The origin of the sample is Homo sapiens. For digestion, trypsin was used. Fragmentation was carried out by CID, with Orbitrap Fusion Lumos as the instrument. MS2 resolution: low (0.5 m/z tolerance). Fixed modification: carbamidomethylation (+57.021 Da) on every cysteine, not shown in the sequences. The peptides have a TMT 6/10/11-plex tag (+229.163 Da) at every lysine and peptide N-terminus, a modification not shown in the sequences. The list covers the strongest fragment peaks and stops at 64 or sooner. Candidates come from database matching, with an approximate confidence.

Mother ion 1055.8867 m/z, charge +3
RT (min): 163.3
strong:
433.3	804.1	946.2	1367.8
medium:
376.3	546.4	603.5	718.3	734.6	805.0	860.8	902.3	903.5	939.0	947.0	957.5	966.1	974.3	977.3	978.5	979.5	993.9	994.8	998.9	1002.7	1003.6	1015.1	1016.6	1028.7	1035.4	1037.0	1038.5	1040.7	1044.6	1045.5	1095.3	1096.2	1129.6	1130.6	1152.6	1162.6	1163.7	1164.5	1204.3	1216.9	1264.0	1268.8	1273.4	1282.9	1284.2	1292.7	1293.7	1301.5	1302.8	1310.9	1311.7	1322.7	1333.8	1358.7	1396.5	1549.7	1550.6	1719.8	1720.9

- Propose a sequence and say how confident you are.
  {"GMNWLANLYEQGINGILADEMGLGK": 0.99}

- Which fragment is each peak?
  y1 (376.3), y2 (433.3), y3 (546.4), y4 (603.5), b4 (718.3), y5 (734.6), b12++ (804.1), b13++ (860.8), b15++ (946.2), y7 (978.5), y7 isotope (979.5), b16++ (1002.7), b7 (1016.6), b8 (1129.6), b8 isotope (1130.6), y9 (1162.6), y9 isotope (1163.7), b20++ (1216.9), b9 (1292.7), b22++ (1310.9), b11 (1549.7), b11 isotope (1550.6), b13 (1719.8), b13 isotope (1720.9)

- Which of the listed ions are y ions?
  y1, y2, y3, y4, y5, y7 and y9.

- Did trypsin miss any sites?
  No, none.